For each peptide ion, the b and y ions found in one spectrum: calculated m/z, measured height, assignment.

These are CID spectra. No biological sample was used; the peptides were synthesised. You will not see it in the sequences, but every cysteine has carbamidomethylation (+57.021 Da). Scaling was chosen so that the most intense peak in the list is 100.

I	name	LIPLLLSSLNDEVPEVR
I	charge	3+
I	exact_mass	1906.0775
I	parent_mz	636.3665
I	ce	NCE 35
m/e, Relative intensity, Annotation
202.12, 1, y3^2+
227.18, 7, b2
250.65, 15, y4^2+
274.19, 4, y2
300.18, 3, y5^2+
324.23, 3, b3
403.23, 3, y3
422.21, 1, y7^2+
437.31, 7, b4
479.24, 5, y8^2+
500.28, 100, y4
535.78, 3, y9^2+
550.40, 17, b5
579.29, 14, y10^2+
599.35, 16, y5
622.81, 95, y11^2+
663.48, 65, b6
679.35, 9, y12^2+
728.39, 7, y6
735.89, 3, y13^2+
750.51, 7, b7
792.44, 1, y14^2+
837.54, 2, b8
840.96, 48, y15^2+
843.42, 3, y7
897.50, 2, y16^2+
950.63, 2, b9
957.46, 3, y8
1064.67, 2, b10
1070.55, 1, y9
1157.58, 1, y10
1179.70, 1, b11
1308.74, 9, b12
1407.81, 5, b13

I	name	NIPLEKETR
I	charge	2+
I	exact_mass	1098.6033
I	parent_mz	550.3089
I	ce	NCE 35
m/e, Relative intensity, Annotation
175.12, 1, y1
228.13, 3, b2
267.16, 1, y4^2+
276.17, 8, y2
325.19, 1, b3
331.68, 1, y5^2+
348.21, 1, b6^2+
388.22, 1, y6^2+
405.21, 1, y3
412.73, 1, b7^2+
436.75, 100, y7^2+
463.25, 1, b8^2+
493.29, 3, y8^2+
533.30, 5, y4
567.31, 1, b5
662.35, 4, y5
695.41, 1, b6
775.43, 2, y6
824.45, 6, b7
872.48, 38, y7
925.50, 1, b8
985.57, 1, y8

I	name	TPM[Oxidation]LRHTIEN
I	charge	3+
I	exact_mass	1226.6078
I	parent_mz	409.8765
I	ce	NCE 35
m/e, Relative intensity, Annotation
133.06, 9, y1
199.11, 1, b2
262.10, 3, y2
308.17, 1, b5^2+
346.14, 1, b3
375.19, 1, y3
376.70, 8, b6^2+
385.20, 1, y6^2+
427.22, 5, b7^2+
441.74, 1, y7^2+
459.23, 1, b4
476.24, 1, y4
483.76, 22, b8^2+
515.26, 4, y8^2+
548.28, 100, b9^2+
563.79, 14, y9^2+
613.29, 1, y5
615.33, 1, b5
752.39, 1, b6
853.43, 1, b7
882.48, 1, y7
966.52, 1, b8

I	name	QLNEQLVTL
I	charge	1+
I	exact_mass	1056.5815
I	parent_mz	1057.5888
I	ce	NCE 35
m/e, Relative intensity, Annotation
332.22, 1, y3
356.19, 2, b3
445.30, 1, y4
485.24, 13, b4
573.36, 4, y5
613.29, 11, b5
702.40, 1, y6
726.38, 25, b6
816.45, 2, y7
825.45, 100, b7
926.49, 56, b8
929.53, 1, y8

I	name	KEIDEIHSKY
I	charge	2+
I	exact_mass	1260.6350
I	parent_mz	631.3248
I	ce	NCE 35
m/e, Relative intensity, Annotation
182.08, 1, y1
258.14, 3, b2
308.15, 1, b5^2+
310.18, 7, y2
324.18, 1, y5^2+
371.23, 5, b3
388.70, 1, y6^2+
397.21, 11, y3
446.21, 1, y7^2+
476.74, 4, b8^2+
486.26, 17, b4
534.27, 13, y4
540.79, 100, b9^2+
567.28, 6, y9^2+
615.30, 10, b5
647.35, 6, y5
728.38, 7, b6
776.39, 16, y6
865.44, 24, b7
891.42, 9, y7
952.47, 17, b8
1004.50, 16, y8
1080.57, 2, b9
1133.55, 16, y9

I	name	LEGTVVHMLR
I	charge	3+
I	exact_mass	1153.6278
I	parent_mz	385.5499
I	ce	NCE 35
m/e, Relative intensity, Annotation
175.12, 2, y1
210.13, 1, y3^2+
243.13, 17, b2
278.65, 2, y4^2+
288.20, 1, y2
300.16, 4, b3
328.19, 2, y5^2+
377.72, 9, y6^2+
401.20, 2, b4
419.24, 2, y3
428.25, 2, y7^2+
456.76, 100, y8^2+
490.77, 1, b9^2+
500.27, 2, b5
521.28, 25, y9^2+
556.30, 2, y4
599.34, 1, b6
655.37, 1, y5
736.40, 1, b7
754.44, 1, y6
855.49, 1, y7
912.51, 1, y8